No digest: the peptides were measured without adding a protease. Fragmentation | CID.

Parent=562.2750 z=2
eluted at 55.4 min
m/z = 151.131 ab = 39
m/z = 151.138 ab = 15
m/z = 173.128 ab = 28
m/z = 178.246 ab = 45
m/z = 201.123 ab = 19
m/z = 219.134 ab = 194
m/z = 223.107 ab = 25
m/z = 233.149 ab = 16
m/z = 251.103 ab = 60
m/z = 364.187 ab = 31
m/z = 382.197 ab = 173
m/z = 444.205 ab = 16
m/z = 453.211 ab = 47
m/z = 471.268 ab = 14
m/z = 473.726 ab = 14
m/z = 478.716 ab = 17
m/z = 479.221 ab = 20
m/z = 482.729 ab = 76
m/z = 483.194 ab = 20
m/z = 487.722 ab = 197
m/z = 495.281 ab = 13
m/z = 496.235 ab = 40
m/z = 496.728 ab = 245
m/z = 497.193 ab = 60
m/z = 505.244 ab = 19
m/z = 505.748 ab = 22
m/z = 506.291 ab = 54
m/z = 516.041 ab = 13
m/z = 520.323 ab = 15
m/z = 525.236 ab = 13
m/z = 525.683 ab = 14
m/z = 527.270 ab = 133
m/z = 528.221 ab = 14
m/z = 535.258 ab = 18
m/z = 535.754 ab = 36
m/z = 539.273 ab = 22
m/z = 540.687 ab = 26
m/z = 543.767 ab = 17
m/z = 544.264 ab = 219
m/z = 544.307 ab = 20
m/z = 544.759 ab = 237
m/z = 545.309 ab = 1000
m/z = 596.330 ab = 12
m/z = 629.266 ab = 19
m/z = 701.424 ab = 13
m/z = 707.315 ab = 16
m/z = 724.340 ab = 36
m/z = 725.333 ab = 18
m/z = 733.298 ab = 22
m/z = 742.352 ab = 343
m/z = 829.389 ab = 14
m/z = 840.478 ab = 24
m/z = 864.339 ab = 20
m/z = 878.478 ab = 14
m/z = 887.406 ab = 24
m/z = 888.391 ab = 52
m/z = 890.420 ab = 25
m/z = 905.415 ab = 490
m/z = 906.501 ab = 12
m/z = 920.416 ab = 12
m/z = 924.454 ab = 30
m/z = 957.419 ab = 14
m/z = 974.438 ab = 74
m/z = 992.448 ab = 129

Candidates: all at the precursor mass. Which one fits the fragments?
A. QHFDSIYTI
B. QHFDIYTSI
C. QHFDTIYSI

C - QHFDTIYSI. A count of matched b and y ions gives 5 for A, 7 for B and 11 for C.

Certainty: 99%
Fragment assignments: 219.13 is y2 +SI, 382.20 is y3 +Y, 495.28 is y4 +I, 596.33 is y5 +T, 528.22 is b4, 629.27 is b5 +T, 742.35 is b6 +I, 905.42 is b7 +Y, 453.21 is b7(2+), 992.45 is b8 +S, 496.73 is b8(2+), 201.12 is y2-H2O, 364.19 is y3-H2O, 724.34 is b6-H2O, 887.41 is b7-H2O, 888.39 is b7-NH3, 444.21 is b7-H2O(2+), 974.44 is b8-H2O, 487.72 is b8-H2O(2+), 223.11 is int(YS-CO), 251.10 is int(YS)